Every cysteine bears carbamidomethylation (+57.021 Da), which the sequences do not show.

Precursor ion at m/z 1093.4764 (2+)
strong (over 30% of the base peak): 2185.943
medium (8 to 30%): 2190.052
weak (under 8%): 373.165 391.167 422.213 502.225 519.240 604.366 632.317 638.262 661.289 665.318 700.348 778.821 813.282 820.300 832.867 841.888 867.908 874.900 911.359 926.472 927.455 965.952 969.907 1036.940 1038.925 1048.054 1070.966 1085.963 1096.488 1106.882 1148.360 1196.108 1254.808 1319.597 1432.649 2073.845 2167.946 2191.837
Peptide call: IHGNTCSMCQAFFIQEDK (90%)
PTMs: only the fixed ones; Molecular formula: C92H140N26O30S3; Calculated monoisotopic mass: 2184.9391 Da; Precursor mass error: -0.4 ppm; Explained intensity: 62%; Bond coverage: 5 of 17; Source protein: Serine peptidase inhibitor, Kazal type 5 (Spink5, Q148R4); Location: 396-413; Organism: Mus musculus; Order taken from the database: H2-N4, T5-A11, Q15-K18
Peak annotations: {"precursor": 2185.943, "y5": 632.317, "b4": 422.213, "y4": 519.240, "y3-H2O": 373.165, "y17++": 1036.940, "y7": 926.472}

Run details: Taxonomy: Mus musculus. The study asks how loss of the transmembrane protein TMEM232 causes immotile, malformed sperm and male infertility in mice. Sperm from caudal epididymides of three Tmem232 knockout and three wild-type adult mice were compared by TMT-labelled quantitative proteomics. Recorded for this sample: material: sperm from caudal epididymis; time: 8 weeks old; multiplexed genotypes: Tmem232 knockout and wild type. Peptides were produced with trypsin as the protease. Recorded on timsTOF Pro. Fragment m/z values are singly charged equivalents where a charge could be assigned, and as recorded otherwise.